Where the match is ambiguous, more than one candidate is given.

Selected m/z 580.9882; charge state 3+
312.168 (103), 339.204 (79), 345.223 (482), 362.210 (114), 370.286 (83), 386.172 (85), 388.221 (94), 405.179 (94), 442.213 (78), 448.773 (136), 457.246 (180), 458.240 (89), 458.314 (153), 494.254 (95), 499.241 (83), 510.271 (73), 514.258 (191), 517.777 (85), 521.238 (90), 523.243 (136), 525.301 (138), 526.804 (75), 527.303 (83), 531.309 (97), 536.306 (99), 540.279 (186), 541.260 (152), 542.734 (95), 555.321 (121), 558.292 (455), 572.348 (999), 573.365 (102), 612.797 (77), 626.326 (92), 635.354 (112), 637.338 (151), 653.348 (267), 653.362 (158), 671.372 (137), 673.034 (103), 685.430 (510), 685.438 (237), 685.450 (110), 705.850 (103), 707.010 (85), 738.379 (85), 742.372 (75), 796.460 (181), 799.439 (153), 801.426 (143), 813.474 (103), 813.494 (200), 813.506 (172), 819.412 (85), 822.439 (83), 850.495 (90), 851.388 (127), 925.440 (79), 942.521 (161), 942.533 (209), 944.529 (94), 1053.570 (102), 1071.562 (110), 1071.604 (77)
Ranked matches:
* TQNLTIQEQLNIGIR 0.99
PTMs: none | Theoretical neutral mass: 1739.9530 Da | Precursor mass error: -5.9 ppm | Explained intensity: 44% | Backbone bonds with an ion: 9 of 14 | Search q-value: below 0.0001 | Source protein: 1-phosphatidylinositol phosphodiesterase (D1632_04085, A0A3M7LGE2) | Position in protein: 88-102 | Protein's organism: Chryseobacterium nematophagum
Interpreted peaks:
312.168 103 unknown
339.204 79 unknown
345.223 482 y3
362.210 114 unknown
370.286 83 unknown
386.172 85 unknown
388.221 94 unknown
405.179 94 unknown
442.213 78 unknown
448.773 136 unknown
457.246 180 b4
458.240 89 unknown
458.314 153 y4
494.254 95 unknown
499.241 83 unknown
510.271 73 unknown
514.258 191 unknown
517.777 85 unknown
521.238 90 unknown
523.243 136 unknown
525.301 138 unknown
526.804 75 y9-H2O(2+)
527.303 83 y9-H2O(2+) iso1
531.309 97 unknown
536.306 99 unknown
540.279 186 b5-H2O
541.260 152 b5-NH3
542.734 95 unknown
555.321 121 y5-NH3
558.292 455 b5
572.348 999 y5
573.365 102 unknown
612.797 77 unknown
626.326 92 unknown
635.354 112 unknown
637.338 151 unknown
653.348 267 unknown
653.362 158 b6-H2O
671.372 137 b6
673.034 103 unknown
685.430 510 unknown
685.438 237 y6
685.450 110 unknown
705.850 103 unknown
707.010 85 unknown
738.379 85 unknown
742.372 75 unknown
796.460 181 y7-NH3
799.439 153 b7
801.426 143 unknown
813.474 103 unknown
813.494 200 y7
813.506 172 unknown
819.412 85 unknown
822.439 83 unknown
850.495 90 unknown
851.388 127 unknown
925.440 79 unknown
942.521 161 unknown
942.533 209 y8
944.529 94 unknown
1053.570 102 y9-NH3
1071.562 110 unknown
1071.604 77 unknown

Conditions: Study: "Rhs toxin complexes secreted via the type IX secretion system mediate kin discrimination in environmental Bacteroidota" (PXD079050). Biological source: Chryseobacterium nematophagum. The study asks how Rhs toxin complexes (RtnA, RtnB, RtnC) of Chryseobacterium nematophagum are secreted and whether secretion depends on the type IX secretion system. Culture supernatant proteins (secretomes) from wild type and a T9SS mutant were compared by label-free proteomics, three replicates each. Recorded for this sample: material: culture supernatant (secreted proteins); genotype: wild type; time: overnight culture; extract: TCA precipitation. Proteins were proteolysed with trypsin. Acquisition instrument: timsTOF HT.